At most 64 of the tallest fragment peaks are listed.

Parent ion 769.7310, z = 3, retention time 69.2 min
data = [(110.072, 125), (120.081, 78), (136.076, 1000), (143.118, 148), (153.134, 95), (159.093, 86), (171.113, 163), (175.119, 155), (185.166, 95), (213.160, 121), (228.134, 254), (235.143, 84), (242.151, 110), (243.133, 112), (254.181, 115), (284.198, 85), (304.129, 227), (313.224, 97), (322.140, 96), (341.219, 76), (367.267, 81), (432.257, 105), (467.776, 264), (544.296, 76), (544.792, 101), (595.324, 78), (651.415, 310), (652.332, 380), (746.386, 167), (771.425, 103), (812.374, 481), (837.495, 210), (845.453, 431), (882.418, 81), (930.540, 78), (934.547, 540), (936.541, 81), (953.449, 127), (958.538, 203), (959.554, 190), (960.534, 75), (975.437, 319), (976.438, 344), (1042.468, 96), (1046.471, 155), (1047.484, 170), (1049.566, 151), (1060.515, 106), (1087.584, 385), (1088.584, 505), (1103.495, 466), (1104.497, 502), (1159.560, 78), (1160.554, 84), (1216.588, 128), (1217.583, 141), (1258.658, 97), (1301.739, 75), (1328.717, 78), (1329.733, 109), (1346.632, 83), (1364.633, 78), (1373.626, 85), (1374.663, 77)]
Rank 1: ASYVAWGHSTVVDPWGQVLTK[+6.0201]
Probability: 90%
Alternatives: none close
Formula: C101[13C]6H157N27O30; Monoisotopic mass: 2306.1791 Da; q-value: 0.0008; From protein: Omega-amidase NIT2 (Nit2, Q9JHW2); Position in protein: 214-234; Organism: Mus musculus; Order taken from the database: A1-Y3, V4-V11, G16-V18
Interpreted peaks:
110.07 Imm-H
136.08 Imm-Y
153.13 y1
159.09 Imm-W
254.18 y2
304.13 b3-H2O
322.14 b3
341.22 int QVL
367.27 y3
467.78 y8 2+
651.42 y6
837.50 y7
934.55 y8
1042.47 b10-H2O
1049.57 y9
1159.56 b11
1160.55 b11 isotope

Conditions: Organism of origin: Mus musculus. Recorded for this sample: material: liver; genotype: Acsf3 knockdown (sh-Acsf3); time: 21 hour; extract: anti-malonyl-lysine antibody enrichment; spike-in: heavy SILAC liver reference mix. Digestion of the proteins employed trypsin. Peptides were fragmented with HCD and the spectra were recorded on Orbitrap Exploris 480.